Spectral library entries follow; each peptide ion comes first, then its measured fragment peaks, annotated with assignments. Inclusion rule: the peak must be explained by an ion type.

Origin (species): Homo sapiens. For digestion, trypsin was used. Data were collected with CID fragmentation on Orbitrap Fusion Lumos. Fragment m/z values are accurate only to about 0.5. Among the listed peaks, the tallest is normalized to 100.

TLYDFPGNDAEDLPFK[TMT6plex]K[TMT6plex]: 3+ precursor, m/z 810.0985
'475.2': 2 = b4-H2O / '489.3': 7 = y4++ / '493.2': 2 = b4 / '597.1': 10 = y12+++ / '622.3': 6 = b5-H2O / '623.2': 1 = b5-H2O isotope / '640.3': 6 = b5 / '641.2': 1 = b5 isotope / '646.2': 5 = y13+++ / '703.3': 4 = y8++ /
'738.9': 23 = y15+++ / '761.1': 5 = y9++ / '846.4': 4 = y11++ / '895.1': 100 = y12++ / '968.7': 13 = y13++ / '1026.0': 8 = y14++ / '1027.2': 3 = b16++ / '1107.7': 15 = y15++
Assignment confidence: very high

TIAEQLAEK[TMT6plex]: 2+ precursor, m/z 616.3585
'187.2': 5 = a2 / '215.1': 5 = b2 / '286.1': 4 = b3 / '376.2': 66 = y1 / '377.2': 7 = y1 isotope / '409.2': 4 = y5++ / '415.2': 10 = b4 / '473.7': 6 = y6++ / '487.3': 4 = y2-H2O / '505.3': 78 = y2 /
'506.3': 11 = y2 isotope / '509.3': 31 = y7++ / '543.2': 15 = b5 / '558.4': 4 = y3-H2O / '576.3': 100 = y3 / '577.3': 14 = y3 isotope / '607.5': 34 = precursor-H2O++ / '638.3': 34 = b6-H2O / '656.3': 29 = b6 / '657.3': 6 = b6 isotope /
'689.3': 42 = y4 / '690.3': 8 = y4 isotope / '709.3': 29 = b7-H2O / '727.4': 19 = b7 / '817.4': 20 = y5 / '818.4': 12 = y5 isotope / '838.4': 20 = b8-H2O / '856.4': 22 = b8 / '857.4': 4 = b8 isotope / '946.5': 9 = y6 /
'1017.6': 14 = y7 / '1018.6': 3 = y7 isotope
Assignment confidence: very high

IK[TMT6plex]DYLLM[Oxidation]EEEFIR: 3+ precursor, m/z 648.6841
'288.2': 17 = y2 / '435.2': 28 = y3 / '485.3': 56 = y7++ / '488.4': 42 = b6++ / '541.8': 76 = y8++ / '561.9': 38 = b7++ / '564.2': 27 = y4 / '586.4': 18 = b3 / '626.3': 25 = b8++ / '690.7': 32 = b9++ /
'693.2': 30 = y5 / '749.3': 65 = b4 / '755.3': 33 = b10++ / '822.3': 58 = y6 / '829.1': 83 = b11++ / '862.6': 48 = b5 / '863.4': 19 = b5 isotope / '885.5': 100 = b12++ / '969.4': 60 = y7 / '975.6': 22 = b6 /
'1082.5': 38 = y8
Assignment confidence: very high

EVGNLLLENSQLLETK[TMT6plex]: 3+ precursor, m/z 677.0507
'376.3': 70 = y1 / '477.3': 94 = y2 / '478.2': 7 = y2 isotope / '495.2': 24 = b5-H2O / '496.1': 8 = b5-H2O isotope / '572.3': 12 = y8-H2O++ / '581.2': 7 = y8++ / '588.3': 23 = y3-H2O / '590.2': 7 = b11-H2O++ / '599.2': 8 = b11++ /
'606.3': 93 = y3 / '607.4': 17 = y3 isotope / '608.3': 22 = b6-H2O / '626.3': 15 = b6 / '636.8': 28 = y9-H2O++ / '645.9': 16 = y9++ / '656.0': 81 = b12++ / '693.5': 50 = y10-H2O++ / '701.5': 8 = y4-H2O / '702.3': 13 = y10++ /
'712.4': 100 = b13++ / '719.4': 22 = y4 / '721.4': 7 = b7-H2O / '722.4': 11 = b7-NH3 / '739.5': 12 = b7 / '740.4': 6 = b7 isotope / '750.1': 47 = y11-H2O++ / '759.0': 10 = y11++ / '777.0': 60 = b14++ / '806.7': 14 = y12-H2O++ /
'827.5': 91 = b15++ / '851.5': 8 = b8-NH3 / '868.4': 9 = b8 / '1197.6': 14 = b11 / '1198.6': 11 = b11 isotope / '1310.7': 24 = b12 / '1311.7': 10 = b12 isotope
Assignment confidence: very high

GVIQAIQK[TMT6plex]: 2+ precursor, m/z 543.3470
'242.1': 8 = a3 / '270.3': 5 = b3 / '376.3': 74 = y1 / '377.3': 7 = y1 isotope / '398.2': 6 = b4 / '408.7': 32 = y5++ / '452.2': 14 = b5-NH3 / '465.5': 35 = y6++ / '469.3': 35 = b5 / '470.3': 8 = b5 isotope /
'504.3': 100 = y2 / '505.3': 23 = y2 isotope / '534.5': 48 = precursor-H2O++ / '565.3': 8 = b6-NH3 / '582.4': 76 = b6 / '583.4': 15 = b6 isotope / '617.4': 41 = y3 / '618.4': 10 = y3 isotope / '671.4': 5 = y4-NH3 / '688.4': 26 = y4 /
'689.5': 7 = y4 isotope / '710.4': 36 = b7 / '711.4': 10 = b7 isotope / '816.5': 5 = y5
Assignment confidence: very high